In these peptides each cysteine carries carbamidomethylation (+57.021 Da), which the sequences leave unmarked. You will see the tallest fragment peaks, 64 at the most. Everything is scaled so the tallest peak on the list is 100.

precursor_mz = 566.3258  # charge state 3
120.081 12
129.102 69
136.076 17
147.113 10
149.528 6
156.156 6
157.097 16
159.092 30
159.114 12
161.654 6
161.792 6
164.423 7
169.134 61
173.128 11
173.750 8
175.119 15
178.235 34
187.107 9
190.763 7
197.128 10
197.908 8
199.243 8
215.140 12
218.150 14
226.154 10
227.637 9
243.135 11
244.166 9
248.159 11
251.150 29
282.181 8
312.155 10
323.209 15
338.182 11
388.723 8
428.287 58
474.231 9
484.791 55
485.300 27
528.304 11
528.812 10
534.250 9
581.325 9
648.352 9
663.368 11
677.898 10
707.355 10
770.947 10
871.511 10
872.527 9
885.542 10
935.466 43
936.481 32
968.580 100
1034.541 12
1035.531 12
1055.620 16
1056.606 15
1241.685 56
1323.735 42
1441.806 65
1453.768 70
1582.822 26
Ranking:
#1 GVVSLWSPTVKDPLAK (99%)
Modifications: none
Chemical formula: C79H129N19O22
Error: -0.2 ppm
Explained intensity: 44%
Stretches of unproven order: G1-V2, T9-D12, P13-L14
Identified fragments: a2+ 129.102; y1+ 147.113; b2+ 157.097; imm. W 159.092; int VS-CO 159.114; int VS 187.107; y2+ 218.150; int PLA 282.181; y4+ 428.287; y9++ 484.791; y10++ 528.304; y12++ 677.898; y14++ 770.947; y8+ 871.511; y9+ 968.580; y10+ 1055.620; y11+ 1241.685; y13+ 1441.806

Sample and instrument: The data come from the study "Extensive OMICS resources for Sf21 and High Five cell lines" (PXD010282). Species in the dataset: Spodoptera frugiperda and Trichoplusia ni. Conditions of this sample: strain: High Five; material: cells; extract: tryptic peptides, high pH reversed-phase prefractionated; method: MaxQuant Andromeda peak list, HCD FTMS. Cleaved with trypsin. These are deconvoluted peaks, so an ion of higher charge, the precursor included, can appear at its 1+ m/z.